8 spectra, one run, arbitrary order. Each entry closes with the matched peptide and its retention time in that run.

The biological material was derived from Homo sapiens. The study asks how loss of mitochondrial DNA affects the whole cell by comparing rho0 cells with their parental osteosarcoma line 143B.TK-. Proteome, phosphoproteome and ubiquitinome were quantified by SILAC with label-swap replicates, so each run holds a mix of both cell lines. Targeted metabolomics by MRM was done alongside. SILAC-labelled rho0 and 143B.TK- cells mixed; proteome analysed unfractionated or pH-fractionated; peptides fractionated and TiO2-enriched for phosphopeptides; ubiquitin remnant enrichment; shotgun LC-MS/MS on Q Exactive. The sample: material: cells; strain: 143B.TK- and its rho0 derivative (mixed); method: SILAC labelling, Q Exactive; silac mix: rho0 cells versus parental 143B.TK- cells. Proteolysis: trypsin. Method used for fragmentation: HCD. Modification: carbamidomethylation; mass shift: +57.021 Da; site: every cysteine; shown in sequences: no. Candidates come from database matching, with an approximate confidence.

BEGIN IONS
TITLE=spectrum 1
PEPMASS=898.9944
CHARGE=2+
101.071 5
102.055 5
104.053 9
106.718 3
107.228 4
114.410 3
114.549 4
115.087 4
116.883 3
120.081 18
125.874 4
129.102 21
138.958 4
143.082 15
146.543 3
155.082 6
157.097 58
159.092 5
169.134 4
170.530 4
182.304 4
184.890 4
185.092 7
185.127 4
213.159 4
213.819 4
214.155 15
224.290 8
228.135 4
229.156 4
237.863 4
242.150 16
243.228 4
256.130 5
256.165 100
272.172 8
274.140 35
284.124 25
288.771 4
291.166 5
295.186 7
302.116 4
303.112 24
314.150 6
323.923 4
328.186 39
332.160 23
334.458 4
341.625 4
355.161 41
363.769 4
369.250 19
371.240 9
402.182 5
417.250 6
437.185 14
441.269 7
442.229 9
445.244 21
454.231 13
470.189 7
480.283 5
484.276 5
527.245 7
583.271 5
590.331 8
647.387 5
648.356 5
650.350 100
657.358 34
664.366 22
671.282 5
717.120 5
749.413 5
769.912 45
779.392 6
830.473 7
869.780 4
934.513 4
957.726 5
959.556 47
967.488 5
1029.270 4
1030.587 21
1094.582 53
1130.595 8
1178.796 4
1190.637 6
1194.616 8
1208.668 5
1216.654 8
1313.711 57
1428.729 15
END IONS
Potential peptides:
#1 (carb)-LVLDPGEAPLVPVYSGK	99%
Marked peaks: y3 +SGK 291.166; y4 +Y 454.231; y6 +PV 650.350; y7 +V 749.413; y9 +PL 959.556; y9^2 480.283; y10 +A 1030.587; y12 +GE 1216.654; y13 +P 1313.711; y13^2 657.358; y14 +D 1428.729; b1 +(carb)-L 157.097; b2 +V 256.165; b3 +L 369.250; b4 +D 484.276; y3-NH3 274.140; y13-H2O^2 648.356; a1 129.102; internal-PG 155.082; internal-VL 213.159; internal-PGE 284.124; internal-VLD 328.186; internal-PGEA 355.161; E immonium 102.055
tR = 192.6 min

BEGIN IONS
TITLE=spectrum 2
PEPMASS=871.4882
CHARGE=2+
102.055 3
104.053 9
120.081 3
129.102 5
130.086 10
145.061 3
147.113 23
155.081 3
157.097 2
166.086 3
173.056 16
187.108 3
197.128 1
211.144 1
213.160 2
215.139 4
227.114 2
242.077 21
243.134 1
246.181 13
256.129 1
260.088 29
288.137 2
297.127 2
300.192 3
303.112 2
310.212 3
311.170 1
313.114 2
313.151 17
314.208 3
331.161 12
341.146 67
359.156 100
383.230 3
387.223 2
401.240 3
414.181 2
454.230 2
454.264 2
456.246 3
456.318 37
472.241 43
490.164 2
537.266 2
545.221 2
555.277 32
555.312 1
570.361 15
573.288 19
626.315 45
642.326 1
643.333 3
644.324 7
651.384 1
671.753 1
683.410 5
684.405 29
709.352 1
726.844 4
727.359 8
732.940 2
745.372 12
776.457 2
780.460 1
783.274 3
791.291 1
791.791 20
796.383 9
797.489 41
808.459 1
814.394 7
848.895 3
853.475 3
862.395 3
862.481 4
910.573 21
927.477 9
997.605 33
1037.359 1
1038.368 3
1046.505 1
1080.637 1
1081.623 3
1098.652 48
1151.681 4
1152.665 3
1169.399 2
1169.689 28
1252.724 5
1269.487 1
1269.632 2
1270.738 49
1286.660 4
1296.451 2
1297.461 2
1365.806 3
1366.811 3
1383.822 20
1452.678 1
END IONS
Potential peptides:
#1 (carb)-ESVLTATSILNNPIVK	99%
Marked peaks: y1 +K 147.113; y2 +V 246.181; y4 +PI 456.318; y5 +N 570.361; y6 +N 684.405; y7 +L 797.489; y8 +I 910.573; y9 +S 997.605; y10 +T 1098.652; y11 +A 1169.689; y12 +T 1270.738; y13 +L 1383.822; b1 +(carb)-E 173.056; b2 +S 260.088; b3 +V 359.156; b4 +L 472.241; b5 +T 573.288; b6 +A 644.324; b7 +T 745.372; b12 1286.660; y1-H2O 129.102; y1-NH3 130.086; y7-NH3 780.460; y10-H2O 1080.637; y10-NH3 1081.623; y11-H2O 1151.681; y11-NH3 1152.665; y12-H2O 1252.724; y13-H2O 1365.806; y13-H2O^2 683.410; y14-H2O^2 732.940; y15-H2O^2 776.457; b2-H2O 242.077; b3-H2O 341.146; b4-H2O 454.230; b5-H2O 555.277; b6-H2O 626.315; b7-H2O 727.359; b8-H2O 814.394; b9-H2O 927.477; b12-NH3 1269.632; a1 145.061; a3 331.161; p-H2O^2 862.481; internal-SV 187.108; internal-LT-H2O 197.128; internal-PI 211.144; internal-VL 213.160; internal-LT 215.139; internal-SVL 300.192; internal-PIV 310.212; internal-VLT 314.208; internal-LTAT 387.223; internal-SVLT 401.240; E immonium 102.055; y13-H2O M+1 1366.811
tR = 191.5 min

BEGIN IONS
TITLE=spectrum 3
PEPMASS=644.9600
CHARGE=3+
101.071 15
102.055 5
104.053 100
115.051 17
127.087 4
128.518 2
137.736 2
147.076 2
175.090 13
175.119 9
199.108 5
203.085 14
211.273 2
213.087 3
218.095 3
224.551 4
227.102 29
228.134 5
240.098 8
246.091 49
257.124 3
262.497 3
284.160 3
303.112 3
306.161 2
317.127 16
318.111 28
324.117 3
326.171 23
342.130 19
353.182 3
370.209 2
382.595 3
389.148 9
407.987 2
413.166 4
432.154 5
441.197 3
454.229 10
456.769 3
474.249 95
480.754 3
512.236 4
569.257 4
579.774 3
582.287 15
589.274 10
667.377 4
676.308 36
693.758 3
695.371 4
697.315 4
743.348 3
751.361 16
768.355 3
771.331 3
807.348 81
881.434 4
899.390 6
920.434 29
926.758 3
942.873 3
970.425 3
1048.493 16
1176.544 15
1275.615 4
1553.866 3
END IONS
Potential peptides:
#1 (carb)-AMADPEVQQIMSDPAMR	99%
Marked peaks: y1 +R 175.119; y2 +M 306.161; y4 +PA 474.249; y5 +D 589.274; y6 +S 676.308; y7 +M 807.348; y8 +I 920.434; y9 +Q 1048.493; y10 +Q 1176.544; y11 +V 1275.615; y13^2 +PE 751.361; b1 +(carb)-A 115.051; b2 +M 246.091; b3 +A 317.127; b4 +D 432.154; y10-H2O^2 579.774; a2 218.095; internal-MA-CO 175.090; internal-PE-CO 199.108; internal-MA 203.085; internal-DP 213.087; internal-PE 227.102; internal-VQ 228.134; internal-QQ 257.124; internal-MAD 318.111; internal-DPE-H2O 324.117; internal-PEV 326.171; internal-DPE 342.130; internal-QQI 370.209; internal-ADPE 413.166; internal-DPEV 441.197; internal-PEVQ 454.229; internal-PEVQQ 582.287; internal-PEVQQI 695.371; Q immonium 101.071; E immonium 102.055; M immonium 104.053
tR = 172.6 min

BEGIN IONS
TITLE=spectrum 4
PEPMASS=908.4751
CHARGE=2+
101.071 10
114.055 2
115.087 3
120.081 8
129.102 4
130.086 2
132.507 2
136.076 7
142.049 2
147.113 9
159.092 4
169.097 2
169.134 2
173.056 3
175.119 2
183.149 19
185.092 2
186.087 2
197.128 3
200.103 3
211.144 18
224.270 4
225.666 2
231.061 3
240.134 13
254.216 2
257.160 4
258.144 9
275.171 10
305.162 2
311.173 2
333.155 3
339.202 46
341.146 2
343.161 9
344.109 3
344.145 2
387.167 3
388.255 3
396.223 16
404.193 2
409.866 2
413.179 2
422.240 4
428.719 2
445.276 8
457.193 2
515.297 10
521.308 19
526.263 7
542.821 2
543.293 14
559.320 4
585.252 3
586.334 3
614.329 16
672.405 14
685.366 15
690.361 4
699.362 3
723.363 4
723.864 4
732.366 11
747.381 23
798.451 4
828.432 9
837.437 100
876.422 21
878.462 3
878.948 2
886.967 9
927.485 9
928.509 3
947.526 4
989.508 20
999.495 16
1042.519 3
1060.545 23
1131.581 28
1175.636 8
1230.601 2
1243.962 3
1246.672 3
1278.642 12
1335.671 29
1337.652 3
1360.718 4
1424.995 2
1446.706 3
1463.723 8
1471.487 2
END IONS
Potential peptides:
#1 (carb)-VPLQGFAALEGMNGIQK	99%
Marked peaks: y1 +K 147.113; y2 +Q 275.171; y3 +I 388.255; y4 +G 445.276; y5 +N 559.320; y6 +M 690.361; y7 +G 747.381; y8 +E 876.422; y9 +L 989.508; y10 +A 1060.545; y11 +A 1131.581; y12 +F 1278.642; y13 +G 1335.671; y14 +Q 1463.723; y14^2 732.366; y16^2 +PL 837.437; b2 +(carb)-VP 240.134; b6 685.366; y1-H2O 129.102; y1-NH3 130.086; y2-H2O 257.160; y2-NH3 258.144; y14-NH3 1446.706; y14-H2O^2 723.363; y16-H2O^2 828.432; a1 115.087; internal-PL-CO 183.149; internal-QG 186.087; internal-PL 211.144; internal-QGF 333.155; internal-PLQ 339.202; internal-PLQG 396.223; internal-QGFA 404.193; internal-PLQGF 543.293; internal-PLQGFA 614.329; Q immonium 101.071; F immonium 120.081; y14-H2O^2 M+1 723.864
tR = 194.7 min

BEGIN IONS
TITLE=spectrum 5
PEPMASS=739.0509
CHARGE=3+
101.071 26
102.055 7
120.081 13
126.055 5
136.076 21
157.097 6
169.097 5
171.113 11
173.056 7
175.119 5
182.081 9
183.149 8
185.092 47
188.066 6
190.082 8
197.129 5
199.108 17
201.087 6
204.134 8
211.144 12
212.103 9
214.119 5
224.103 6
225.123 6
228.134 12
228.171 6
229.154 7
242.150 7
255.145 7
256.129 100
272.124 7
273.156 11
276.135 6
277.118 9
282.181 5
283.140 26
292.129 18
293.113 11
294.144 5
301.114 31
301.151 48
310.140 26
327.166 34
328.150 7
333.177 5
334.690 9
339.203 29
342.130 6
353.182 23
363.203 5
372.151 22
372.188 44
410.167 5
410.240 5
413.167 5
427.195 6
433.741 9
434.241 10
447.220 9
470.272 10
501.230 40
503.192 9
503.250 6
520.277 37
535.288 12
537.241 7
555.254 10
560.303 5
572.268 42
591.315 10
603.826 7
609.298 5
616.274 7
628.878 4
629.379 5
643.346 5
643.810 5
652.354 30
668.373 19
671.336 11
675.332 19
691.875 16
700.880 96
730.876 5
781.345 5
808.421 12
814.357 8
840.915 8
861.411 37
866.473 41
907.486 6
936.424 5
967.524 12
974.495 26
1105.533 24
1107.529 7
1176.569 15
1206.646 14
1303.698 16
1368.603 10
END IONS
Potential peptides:
#1 (carb)-GSLAEAVGSPPPAATPTPTPPTR	99%
Marked peaks: y1 +R 175.119; y4 +PPT 470.272; y6 +PT 668.373; y6^2 334.690; y8 +PT 866.473; y8^2 433.741; y9 +T 967.524; y12 +PAA 1206.646; y12^2 603.826; y13 +P 1303.698; y13^2 652.354; y14^2 +P 700.880; b2 +(carb)-GS 188.066; b3 +L 301.151; b4 +A 372.188; b5 +E 501.230; b6 +A 572.268; b7 +V 671.336; y13-H2O^2 643.346; y14-H2O^2 691.875; b3-H2O 283.140; a3 273.156; internal-AVG 228.134; internal-AEA 272.124; internal-PPPA 363.203; internal-PPPAA 434.241; internal-PPPAAT 535.288; internal-PTPTPP 591.315; E immonium 102.055
tR = 152.6 min

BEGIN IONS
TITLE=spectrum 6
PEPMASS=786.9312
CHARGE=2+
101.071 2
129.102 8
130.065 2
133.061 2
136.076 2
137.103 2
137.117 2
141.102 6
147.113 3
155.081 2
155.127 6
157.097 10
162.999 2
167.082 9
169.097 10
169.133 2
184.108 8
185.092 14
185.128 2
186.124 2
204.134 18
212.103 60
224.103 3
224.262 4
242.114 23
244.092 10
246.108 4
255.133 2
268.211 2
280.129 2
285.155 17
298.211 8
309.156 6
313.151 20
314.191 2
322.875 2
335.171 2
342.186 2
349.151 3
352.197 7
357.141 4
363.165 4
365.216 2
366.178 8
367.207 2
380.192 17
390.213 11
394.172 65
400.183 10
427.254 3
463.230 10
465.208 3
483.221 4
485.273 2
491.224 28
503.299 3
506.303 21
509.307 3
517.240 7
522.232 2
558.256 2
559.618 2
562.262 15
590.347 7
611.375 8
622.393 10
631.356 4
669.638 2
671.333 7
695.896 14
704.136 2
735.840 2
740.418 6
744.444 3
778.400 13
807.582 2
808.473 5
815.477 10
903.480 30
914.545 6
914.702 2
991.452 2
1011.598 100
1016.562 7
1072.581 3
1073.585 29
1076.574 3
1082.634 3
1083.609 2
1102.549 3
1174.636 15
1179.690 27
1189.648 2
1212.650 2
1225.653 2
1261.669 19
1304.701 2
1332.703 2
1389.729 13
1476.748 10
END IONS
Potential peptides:
#1 (pyro)-QAPNPAPVALQLWGK	99%
Marked peaks: y1 +K 147.113; y2 +G 204.134; y3 +W 390.213; y4 +L 503.299; y5 +Q 631.356; y6 +L 744.444; y7 +A 815.477; y8 +V 914.545; y9 +P 1011.598; y9^2 506.303; y10 +A 1082.634; y11 +P 1179.690; y11^2 590.347; y13^2 +PN 695.896; b3 +(pyro)-QAP 280.129; b4 +N 394.172; b5 +P 491.224; b6 +A 562.262; y1-H2O 129.102; y2-H2O 186.124; a2 155.081; a4 366.178; a5 463.230; internal-PNP 309.156; internal-PAPV 365.216; internal-APNP 380.192; internal-PVALQ 509.307; internal-PVALQL 622.393; Q immonium 101.071
tR = 182.9 min

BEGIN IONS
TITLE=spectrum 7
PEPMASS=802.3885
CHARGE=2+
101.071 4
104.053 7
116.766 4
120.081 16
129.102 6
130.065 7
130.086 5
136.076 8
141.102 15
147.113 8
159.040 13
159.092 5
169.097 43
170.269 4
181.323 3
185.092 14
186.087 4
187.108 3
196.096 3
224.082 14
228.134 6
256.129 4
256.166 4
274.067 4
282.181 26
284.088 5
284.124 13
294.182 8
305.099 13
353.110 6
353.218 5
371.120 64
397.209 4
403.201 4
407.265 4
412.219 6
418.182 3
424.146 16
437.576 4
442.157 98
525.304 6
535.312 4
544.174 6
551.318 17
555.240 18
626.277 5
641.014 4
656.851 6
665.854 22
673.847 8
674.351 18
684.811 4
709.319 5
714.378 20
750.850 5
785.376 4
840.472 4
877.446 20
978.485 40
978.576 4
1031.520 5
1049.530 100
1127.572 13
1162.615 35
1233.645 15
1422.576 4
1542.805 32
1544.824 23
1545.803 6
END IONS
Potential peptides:
#1 (carb)-DDPALATYYGSLFK	99%
Marked peaks: y1 +K 147.113; y2 +F 294.182; y3 +L 407.265; y5 +GS 551.318; y6 +Y 714.378; y7 +Y 877.446; y8 +T 978.485; y9 +A 1049.530; y10 +L 1162.615; y11 +A 1233.645; y12^2 +P 665.854; b1 +(carb)-D 159.040; b2 +D 274.067; b3 +P 371.120; b4 +A 442.157; b5 +L 555.240; b6 +A 626.277; y1-H2O 129.102; y1-NH3 130.086; y9-H2O 1031.520; y12-H2O^2 656.851; b3-H2O 353.110; b4-H2O 424.146; b7-H2O 709.319; internal-PA-CO 141.102; internal-PA 169.097; internal-ALA 256.166; internal-PAL 282.181; internal-DPA 284.124; internal-PALA 353.218; internal-DPAL 397.209; F immonium 120.081; Y immonium 136.076
tR = 185.4 min

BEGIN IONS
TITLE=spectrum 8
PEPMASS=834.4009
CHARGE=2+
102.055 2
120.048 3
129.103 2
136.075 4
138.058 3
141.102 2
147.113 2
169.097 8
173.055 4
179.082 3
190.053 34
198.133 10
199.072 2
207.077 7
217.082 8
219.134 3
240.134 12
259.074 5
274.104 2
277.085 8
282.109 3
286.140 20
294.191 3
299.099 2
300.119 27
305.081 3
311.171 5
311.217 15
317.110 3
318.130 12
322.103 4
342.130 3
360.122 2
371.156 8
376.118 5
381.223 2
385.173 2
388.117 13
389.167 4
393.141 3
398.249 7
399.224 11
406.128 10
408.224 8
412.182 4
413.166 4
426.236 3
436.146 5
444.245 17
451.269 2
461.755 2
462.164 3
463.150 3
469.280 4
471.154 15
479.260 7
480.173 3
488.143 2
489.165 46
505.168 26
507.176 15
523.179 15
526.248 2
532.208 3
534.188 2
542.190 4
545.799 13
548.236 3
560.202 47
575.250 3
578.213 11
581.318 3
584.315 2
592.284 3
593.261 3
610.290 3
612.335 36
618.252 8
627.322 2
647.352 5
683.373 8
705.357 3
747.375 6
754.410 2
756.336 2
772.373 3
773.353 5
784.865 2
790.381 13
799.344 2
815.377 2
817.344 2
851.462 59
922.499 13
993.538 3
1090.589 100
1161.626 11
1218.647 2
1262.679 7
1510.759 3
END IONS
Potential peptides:
#1 (ac)-M(ox)SETAPAAPAAPAPAEK	99%
Marked peaks: y1 +K 147.113; y4 +PAE 444.245; y6 +PA 612.335; y7 +A 683.373; y8 +A 754.410; y9 +P 851.462; y9^2 426.236; y10 +A 922.499; y10^2 461.755; y11 +A 993.538; y12 +P 1090.589; y12^2 545.799; y13 +A 1161.626; y13^2 581.318; y14 +T 1262.679; b1 +(ac)-M(ox) 190.053; b2 +S 277.085; b3 +E 406.128; b4 +T 507.176; b5 +A 578.213; b8 +PAA 817.344; y1-H2O 129.103; b2-H2O 259.074; b3-CH4SO 342.130; b3-H2O 388.117; b4-H2O 489.165; b5-H2O 560.202; internal-AP-CO 141.102; internal-AP 169.097; internal-SE-H2O 199.072; internal-SE 217.082; internal-APA 240.134; internal-SET-H2O 300.119; internal-APAA 311.171; internal-SET 318.130; internal-SETA 389.167; internal-PAAPA 408.224; internal-PAAPAA 479.260; E immonium 102.055
tR = 71.1 min